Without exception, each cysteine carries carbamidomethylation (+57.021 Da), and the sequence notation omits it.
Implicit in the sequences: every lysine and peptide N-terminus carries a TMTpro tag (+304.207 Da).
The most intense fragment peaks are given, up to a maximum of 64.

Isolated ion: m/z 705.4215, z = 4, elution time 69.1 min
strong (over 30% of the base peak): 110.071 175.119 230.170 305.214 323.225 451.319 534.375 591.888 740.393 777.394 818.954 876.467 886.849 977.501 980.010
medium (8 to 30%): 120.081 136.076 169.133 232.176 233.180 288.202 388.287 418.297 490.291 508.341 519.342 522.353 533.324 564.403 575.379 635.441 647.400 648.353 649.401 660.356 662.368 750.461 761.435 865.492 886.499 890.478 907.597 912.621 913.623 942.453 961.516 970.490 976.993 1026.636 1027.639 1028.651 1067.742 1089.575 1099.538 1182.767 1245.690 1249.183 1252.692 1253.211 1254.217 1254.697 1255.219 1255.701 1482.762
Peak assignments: 451.32 [y1 +K] | 1067.74 [y4 +ALK] | 534.38 [y4(2+)] | 1182.77 [y5 +N[Deamidated]] | 591.89 [y5(2+)] | 649.40 [y6(2+) +N[Deamidated]] | 418.30 [b1 +L] | 533.32 [b2 +D] | 648.35 [b3 +D] | 777.39 [b4 +E] | 890.48 [b5 +I] | 961.52 [b6 +A] | 1089.58 [b7 +Q] | 761.44 [b8(2+) +K] | 818.95 [b9(2+) +N[Deamidated]] | 876.47 [b10(2+) +N[Deamidated]] | 305.21 [tag ion]
Suggested sequence: LDDEIAQKN[Deamidated]N[Deamidated]ALKK
Confidence: high
Molecular formula: C100[13C]28H216N22[15N]8O38 | Intensity explained: 32% | Backbone bonds with an ion: 11 of 13 | Protein: Myosin-11 (MYH11, P35749)

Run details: The sample comes from Homo sapiens. The digest was prepared with trypsin. Fragmentation: HCD; instrument: Orbitrap Exploris 480.